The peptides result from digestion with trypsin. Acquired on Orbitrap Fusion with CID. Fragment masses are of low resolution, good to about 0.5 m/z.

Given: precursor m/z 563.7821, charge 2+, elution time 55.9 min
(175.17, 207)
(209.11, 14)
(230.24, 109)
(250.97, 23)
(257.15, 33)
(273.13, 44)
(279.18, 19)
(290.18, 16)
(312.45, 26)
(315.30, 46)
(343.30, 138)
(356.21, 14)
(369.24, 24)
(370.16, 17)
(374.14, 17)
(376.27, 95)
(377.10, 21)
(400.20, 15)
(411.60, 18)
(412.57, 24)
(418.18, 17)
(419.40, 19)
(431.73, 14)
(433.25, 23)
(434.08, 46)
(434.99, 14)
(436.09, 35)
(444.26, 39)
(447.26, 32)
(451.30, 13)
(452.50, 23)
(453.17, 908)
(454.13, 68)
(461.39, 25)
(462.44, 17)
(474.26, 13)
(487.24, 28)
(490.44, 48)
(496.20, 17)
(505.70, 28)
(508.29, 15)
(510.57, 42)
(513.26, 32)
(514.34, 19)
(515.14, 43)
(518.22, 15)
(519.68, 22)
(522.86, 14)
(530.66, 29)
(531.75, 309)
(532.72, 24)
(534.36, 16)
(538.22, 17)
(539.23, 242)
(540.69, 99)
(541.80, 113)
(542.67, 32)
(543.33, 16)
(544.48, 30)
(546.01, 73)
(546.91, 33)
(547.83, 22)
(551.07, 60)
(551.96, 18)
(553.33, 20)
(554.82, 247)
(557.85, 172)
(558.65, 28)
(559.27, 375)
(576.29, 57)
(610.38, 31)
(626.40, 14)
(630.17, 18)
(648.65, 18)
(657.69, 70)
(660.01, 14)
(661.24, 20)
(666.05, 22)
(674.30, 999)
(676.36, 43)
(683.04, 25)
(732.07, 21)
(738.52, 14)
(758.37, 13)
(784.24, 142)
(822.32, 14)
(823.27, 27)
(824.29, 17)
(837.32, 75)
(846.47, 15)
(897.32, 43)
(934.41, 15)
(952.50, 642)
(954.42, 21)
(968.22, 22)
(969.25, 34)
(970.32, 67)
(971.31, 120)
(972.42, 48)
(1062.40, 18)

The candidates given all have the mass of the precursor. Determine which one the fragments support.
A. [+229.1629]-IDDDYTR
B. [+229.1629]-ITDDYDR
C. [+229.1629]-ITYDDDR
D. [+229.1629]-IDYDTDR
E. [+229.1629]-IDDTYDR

B
Looking at matched b and y ions, we get 4 for A, 11 for B, 8 for C, 6 for D and 8 for E.

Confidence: 99%
Assignments:
175.17 y(1)
453.17 y(3)
784.24 y(6)
343.30 b(1)
444.26 b(2)
559.27 b(3)
674.30 b(4)
837.32 b(5)
952.50 b(6)
273.13 y(2)-NH3
315.30 a(1)
554.82 parent-H2O(2+)
454.13 y(3) iso1